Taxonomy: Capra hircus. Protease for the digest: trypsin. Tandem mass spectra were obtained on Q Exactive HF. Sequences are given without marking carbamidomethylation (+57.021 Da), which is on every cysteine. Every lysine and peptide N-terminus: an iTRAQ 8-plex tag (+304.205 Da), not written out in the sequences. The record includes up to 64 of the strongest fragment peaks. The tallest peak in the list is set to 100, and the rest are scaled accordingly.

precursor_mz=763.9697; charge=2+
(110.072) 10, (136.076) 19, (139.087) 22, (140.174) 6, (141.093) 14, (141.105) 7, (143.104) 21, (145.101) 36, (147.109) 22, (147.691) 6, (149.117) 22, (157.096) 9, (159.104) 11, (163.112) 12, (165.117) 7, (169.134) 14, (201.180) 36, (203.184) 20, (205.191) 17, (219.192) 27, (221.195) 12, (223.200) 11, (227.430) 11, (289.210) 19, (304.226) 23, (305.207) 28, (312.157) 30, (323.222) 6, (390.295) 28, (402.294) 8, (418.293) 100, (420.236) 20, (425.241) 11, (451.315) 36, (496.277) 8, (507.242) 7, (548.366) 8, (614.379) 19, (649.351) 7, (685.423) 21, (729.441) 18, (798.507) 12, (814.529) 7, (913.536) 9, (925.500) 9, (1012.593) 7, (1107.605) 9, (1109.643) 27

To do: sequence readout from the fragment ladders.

The uncharged mass of the precursor at m/z 763.9697 (2+) is 1525.925 Da.

y-ion series, C-terminus onward, starting at 19.018 (water plus a proton):
y1 451.315: +432.297 = K(+304.21)
y2 614.379: +163.064 = Y
y3 685.423: +71.044 = A
y4 798.507: +113.084 = L/I
y5 913.536: +115.029 = D
y6 1012.593: +99.057 = V
y7 1109.643: +97.050 = P
Between the last y ion and the whole peptide (MH+): 417.29 = L/I with the terminal +304.21

Series: b; read from: N-terminus; start: a proton (1.007):
b1 418.293: +417.286 = L/I with the terminal +304.21
b ion 729.441: +311.148 = residues left unassigned

The peptide assignment is LPVDIAYK, for which the calculated mass is 1525.933 Da. The mass differences alone cannot distinguish L from I.

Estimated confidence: 0.99
Fragment annotation:
451.32,y1
614.38,y2
685.42,y3
798.51,y4
913.54,y5
1012.59,y6
1109.64,y7
418.29,b1
729.44,b4
390.30,a1
312.16,internal PVD
425.24,internal PVDI
496.28,internal PVDIA
136.08,Imm-Y